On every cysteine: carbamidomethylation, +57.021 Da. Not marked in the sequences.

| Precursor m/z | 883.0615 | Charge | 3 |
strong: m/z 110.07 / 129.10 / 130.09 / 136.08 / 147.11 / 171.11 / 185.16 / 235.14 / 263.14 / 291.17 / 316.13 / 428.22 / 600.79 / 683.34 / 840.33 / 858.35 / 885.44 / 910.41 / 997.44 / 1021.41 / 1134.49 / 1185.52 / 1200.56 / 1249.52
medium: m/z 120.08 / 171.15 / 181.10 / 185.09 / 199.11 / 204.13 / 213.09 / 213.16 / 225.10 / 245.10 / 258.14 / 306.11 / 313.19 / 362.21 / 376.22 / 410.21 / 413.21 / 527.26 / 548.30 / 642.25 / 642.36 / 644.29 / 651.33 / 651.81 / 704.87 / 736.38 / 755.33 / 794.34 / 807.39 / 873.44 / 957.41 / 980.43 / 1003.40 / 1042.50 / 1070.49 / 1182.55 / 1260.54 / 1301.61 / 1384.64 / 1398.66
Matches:
1. EFM[Oxidation]RYDYIDPTPW[Dioxidation]NETIHSGK: 90%
Modified residues: oxidation on M3 and dioxidation on W13
Molecular formula: C118H167N29O39S
Calculated monoisotopic mass: 2646.1697 Da
Mass error: -2.6 ppm
Share of listed intensity explained: 66%
Bond coverage: 12 of 20
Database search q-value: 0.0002
Measured neutral mass: 2646.163 Da
Order not fixed by the main ion series: E1-D6, P12-W13, N14-E15, T16-I17
What each peak is:
1200.56  y10
1185.52  b9-CH4SO
136.08  imm Y
1249.52  b9
129.10  y1-H2O
110.07  imm H
600.79  y10++
858.35  b6
171.11  internal PT-CO
291.17  y3
428.22  y4
1021.41  b7
840.33  b6-H2O
885.44  y8
147.11  y1
1134.49  b8
316.13  internal PW[Dioxidation]
130.09  y1-NH3
957.41  b7-CH4SO
1070.49  b8-CH4SO
794.34  b6-CH4SO
642.36  y6
1301.61  y11
199.11  internal PT
181.10  internal PT-H2O
1398.66  y12
185.09  internal DP-CO
1182.55  y10-H2O
225.10  internal HS
410.21  y4-H2O
213.09  internal DP
1003.40  b7-H2O
120.08  imm F
204.13  y2

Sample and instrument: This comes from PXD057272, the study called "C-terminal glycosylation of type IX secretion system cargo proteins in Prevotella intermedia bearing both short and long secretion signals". The sample analysed here came from Prevotella intermedia ATCC 25611 = DSM 20706. Sample conditions: strain: ATCC 25611; medium: brain-heart infusion and tryptic soy broth with hemin, vitamin K and cysteine; time: 24 h growth. Protease: trypsin. Run on Orbitrap Fusion Lumos.